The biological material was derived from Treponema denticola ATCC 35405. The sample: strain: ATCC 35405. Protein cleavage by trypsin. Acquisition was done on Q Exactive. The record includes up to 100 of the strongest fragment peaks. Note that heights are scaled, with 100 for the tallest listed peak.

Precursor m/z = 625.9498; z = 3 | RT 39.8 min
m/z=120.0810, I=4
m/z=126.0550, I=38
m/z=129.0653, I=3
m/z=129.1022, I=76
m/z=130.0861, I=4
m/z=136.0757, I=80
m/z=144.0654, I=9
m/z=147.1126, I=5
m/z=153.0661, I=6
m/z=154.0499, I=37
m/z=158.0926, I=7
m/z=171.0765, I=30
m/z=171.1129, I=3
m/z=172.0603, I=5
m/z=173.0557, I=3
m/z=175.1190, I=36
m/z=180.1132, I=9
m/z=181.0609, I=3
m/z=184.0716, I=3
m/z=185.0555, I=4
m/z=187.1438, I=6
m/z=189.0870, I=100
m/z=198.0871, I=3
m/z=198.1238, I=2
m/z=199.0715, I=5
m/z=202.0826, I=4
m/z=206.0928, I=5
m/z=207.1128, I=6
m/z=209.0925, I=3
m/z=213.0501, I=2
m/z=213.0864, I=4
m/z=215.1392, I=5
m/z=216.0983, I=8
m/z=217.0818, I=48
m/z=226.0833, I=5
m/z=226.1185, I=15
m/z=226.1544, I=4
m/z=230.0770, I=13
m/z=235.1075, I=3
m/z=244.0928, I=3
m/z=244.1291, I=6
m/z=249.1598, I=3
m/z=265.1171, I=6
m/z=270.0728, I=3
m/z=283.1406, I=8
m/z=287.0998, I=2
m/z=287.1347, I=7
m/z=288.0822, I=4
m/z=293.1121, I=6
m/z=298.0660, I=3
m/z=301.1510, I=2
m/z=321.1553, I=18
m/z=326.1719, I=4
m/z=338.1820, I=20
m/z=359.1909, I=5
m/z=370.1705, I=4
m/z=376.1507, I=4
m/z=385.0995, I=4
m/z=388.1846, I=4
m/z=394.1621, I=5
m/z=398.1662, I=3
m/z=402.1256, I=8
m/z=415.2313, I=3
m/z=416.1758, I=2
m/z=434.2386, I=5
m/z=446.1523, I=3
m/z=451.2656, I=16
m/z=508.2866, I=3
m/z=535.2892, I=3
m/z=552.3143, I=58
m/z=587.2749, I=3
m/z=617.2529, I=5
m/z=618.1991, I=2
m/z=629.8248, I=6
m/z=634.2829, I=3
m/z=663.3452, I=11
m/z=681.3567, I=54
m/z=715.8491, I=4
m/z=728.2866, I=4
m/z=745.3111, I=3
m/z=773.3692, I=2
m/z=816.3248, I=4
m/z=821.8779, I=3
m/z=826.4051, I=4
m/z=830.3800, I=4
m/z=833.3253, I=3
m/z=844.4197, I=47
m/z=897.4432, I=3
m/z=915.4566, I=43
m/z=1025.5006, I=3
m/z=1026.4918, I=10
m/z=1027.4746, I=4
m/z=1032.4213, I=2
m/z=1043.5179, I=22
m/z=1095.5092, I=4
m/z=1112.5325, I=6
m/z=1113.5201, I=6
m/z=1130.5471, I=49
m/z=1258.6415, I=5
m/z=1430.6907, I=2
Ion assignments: 175.1190 y1 +R, 338.1820 y2 +Y, 451.2656 y3 +L, 552.3143 y4 +T, 681.3567 y5 +E, 844.4197 y6 +Y, 915.4566 y7 +A, 1043.5179 y8 +Q, 1130.5471 y9 +S, 1258.6415 y10 +K, 629.8248 y10^2+, 1430.6907 y12 +GD, 715.8491 y12^2+, 773.3692 y13^2+ +D, 830.3800 y14^2+ +N, 217.0818 b2 +SE, 446.1523 b4 +ND, 618.1991 b6 +GD, 833.3253 b8 +KS, 1032.4213 b10 +QA, 158.0926 y1-NH3, 321.1553 y2-NH3, 434.2386 y3-NH3, 535.2892 y4-NH3, 663.3452 y5-H2O, 826.4051 y6-H2O, 897.4432 y7-H2O, 1025.5006 y8-H2O, 1026.4918 y8-NH3, 1112.5325 y9-H2O, 1113.5201 y9-NH3, 821.8779 y14-NH3^2+, 199.0715 b2-H2O, 728.2866 b7-H2O, 189.0870 a2, 173.0557 int. DG, 187.1438 int. TL-CO, 198.0871 int. SQ-H2O, 202.0826 int. ND-CO, 207.1128 int. AY-CO, 215.1392 int. TL, 216.0983 int. SQ, 226.0833 int. EN-H2O, 230.0770 int. ND, 235.1075 int. AY, 244.0928 int. EN, 244.1291 int. DK, 265.1171 int. YE-CO, 287.0998 int. NDG, 287.1347 int. SQA, 288.0822 int. DGD, 293.1121 int. YE, 301.1510 int. GDK, 376.1507 int. YET-H2O, 388.1846 int. GDKS, 394.1621 int. YET, 402.1256 int. NDGD, 415.2313 int. KSQA, 416.1758 int. DGDK, 136.0757 immonium Y
Peptide: SENDGDKSQAYETLYR (99%)
Explained intensity: 71%
Bonds covered: 13 of 15
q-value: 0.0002
Protein: Isoleucine--tRNA ligase (ileS, Q73JB2)
Measured neutral mass: 1874.828 Da